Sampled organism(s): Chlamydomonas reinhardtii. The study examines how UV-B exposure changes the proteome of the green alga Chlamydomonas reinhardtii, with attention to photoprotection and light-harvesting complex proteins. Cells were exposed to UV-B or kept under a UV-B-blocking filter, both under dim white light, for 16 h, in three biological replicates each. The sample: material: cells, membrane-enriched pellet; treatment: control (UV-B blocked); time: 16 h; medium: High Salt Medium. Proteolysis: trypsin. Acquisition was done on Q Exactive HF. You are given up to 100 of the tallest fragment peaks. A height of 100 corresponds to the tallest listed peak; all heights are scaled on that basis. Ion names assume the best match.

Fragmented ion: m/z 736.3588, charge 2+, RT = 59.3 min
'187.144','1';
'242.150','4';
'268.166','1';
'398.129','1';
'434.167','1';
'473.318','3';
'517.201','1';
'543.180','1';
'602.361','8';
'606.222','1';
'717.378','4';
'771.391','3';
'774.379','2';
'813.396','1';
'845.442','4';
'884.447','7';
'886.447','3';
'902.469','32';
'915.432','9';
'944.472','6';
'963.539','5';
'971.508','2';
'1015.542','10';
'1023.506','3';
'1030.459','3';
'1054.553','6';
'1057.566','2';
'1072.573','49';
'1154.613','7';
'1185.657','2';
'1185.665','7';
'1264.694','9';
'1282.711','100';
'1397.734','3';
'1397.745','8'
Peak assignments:
m/z 187.14: a2
m/z 884.45: b8
m/z 915.43: y7
m/z 1030.46: y8
Shortlist:
- TIQVDPTEYMFK: 90%
Molecular formula: C67H102N14O21S | Matched intensity: 6% | Backbone bonds with an ion: 3 of 11 | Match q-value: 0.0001 | Protein: Coatomer subunit alpha (CHLRE_13g565850v5, A0A2K3CZA0) | Protein's organism: Chlamydomonas reinhardtii | Neutral mass: 1470.703 Da | Residues whose order the peaks leave open: T1-V4, P6-E8, Y9-K12